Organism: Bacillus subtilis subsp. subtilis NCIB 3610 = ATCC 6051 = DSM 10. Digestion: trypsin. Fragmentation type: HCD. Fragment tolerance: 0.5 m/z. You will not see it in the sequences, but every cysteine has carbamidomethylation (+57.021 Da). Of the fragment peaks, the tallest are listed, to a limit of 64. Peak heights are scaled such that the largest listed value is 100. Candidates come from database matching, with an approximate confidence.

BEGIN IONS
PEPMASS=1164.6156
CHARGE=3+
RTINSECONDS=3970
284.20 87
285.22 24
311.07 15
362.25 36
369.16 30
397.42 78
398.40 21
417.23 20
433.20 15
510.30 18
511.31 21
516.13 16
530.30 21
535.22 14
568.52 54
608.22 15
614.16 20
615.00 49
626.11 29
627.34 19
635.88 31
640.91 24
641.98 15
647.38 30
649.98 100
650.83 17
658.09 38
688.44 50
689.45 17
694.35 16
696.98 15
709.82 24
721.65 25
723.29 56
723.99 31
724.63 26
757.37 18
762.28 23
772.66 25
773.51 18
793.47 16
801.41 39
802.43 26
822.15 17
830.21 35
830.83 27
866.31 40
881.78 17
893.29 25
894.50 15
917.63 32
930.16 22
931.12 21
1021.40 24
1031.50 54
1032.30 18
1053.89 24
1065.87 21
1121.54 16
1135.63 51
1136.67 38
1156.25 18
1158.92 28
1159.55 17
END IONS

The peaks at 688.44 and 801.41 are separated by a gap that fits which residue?
The observed gap, 112.97, agrees with the residue mass of leucine or isoleucine (L/I), 113.08.

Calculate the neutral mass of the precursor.
In daltons, 3490.825, from (m/z − 1.00728) × 3.

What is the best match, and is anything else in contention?
AVLLIHDMQNYFVDAFTAGASPVTELSANIRK
Chance of being right: 0.90

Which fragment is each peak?
b3 (284.20) | b4 (397.42) | b4 13C (398.40) | b5 (510.30) | b9^2 (511.31) | y4 (530.30) | b10^2 (568.52) | b6 (647.38) | b11^2 or y19^3 (649.98) | y12^2 (658.09) | y6 (688.44) | y6 13C (689.45) | b12^2 (723.29) | b7 (762.28) | y7 (801.41) | y7 13C (802.43) | b15^2 (866.31) | y17^2 (881.78) | b9 (1021.40) | y9 (1031.50) | b19^2 (1053.89) | b10 (1135.63) | b10 13C (1136.67) | p-H2O^3 (1158.92)

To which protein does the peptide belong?
Isochorismatase (dhbB, P45743), residues 31 to 62.